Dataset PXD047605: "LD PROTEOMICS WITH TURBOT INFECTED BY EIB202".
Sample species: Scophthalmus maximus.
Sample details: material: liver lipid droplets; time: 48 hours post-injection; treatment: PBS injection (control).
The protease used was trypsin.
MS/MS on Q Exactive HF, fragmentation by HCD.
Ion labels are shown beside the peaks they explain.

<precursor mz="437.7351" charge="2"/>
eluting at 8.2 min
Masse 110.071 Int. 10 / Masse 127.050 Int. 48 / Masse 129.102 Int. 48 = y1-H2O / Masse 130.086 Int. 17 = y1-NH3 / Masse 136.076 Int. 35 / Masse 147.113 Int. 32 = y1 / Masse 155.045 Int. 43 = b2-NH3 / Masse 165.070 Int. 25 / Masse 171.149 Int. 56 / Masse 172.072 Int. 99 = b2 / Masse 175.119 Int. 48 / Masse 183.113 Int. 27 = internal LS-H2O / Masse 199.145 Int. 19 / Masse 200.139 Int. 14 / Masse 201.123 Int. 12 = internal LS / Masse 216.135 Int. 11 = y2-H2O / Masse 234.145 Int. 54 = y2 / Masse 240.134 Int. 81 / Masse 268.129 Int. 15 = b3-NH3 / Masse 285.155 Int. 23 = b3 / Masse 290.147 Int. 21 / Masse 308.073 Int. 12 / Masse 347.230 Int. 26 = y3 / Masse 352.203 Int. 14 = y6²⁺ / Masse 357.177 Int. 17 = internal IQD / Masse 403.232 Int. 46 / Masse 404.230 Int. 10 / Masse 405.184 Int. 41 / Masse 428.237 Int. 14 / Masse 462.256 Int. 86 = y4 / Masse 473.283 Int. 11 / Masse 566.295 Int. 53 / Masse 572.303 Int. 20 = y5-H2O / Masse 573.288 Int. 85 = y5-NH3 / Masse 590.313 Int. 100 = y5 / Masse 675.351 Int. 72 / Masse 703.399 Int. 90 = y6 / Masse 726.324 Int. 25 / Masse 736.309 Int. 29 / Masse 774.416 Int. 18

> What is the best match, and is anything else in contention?
GNIQDLSK
Conf.: near certain, 99%
Next best: none in contention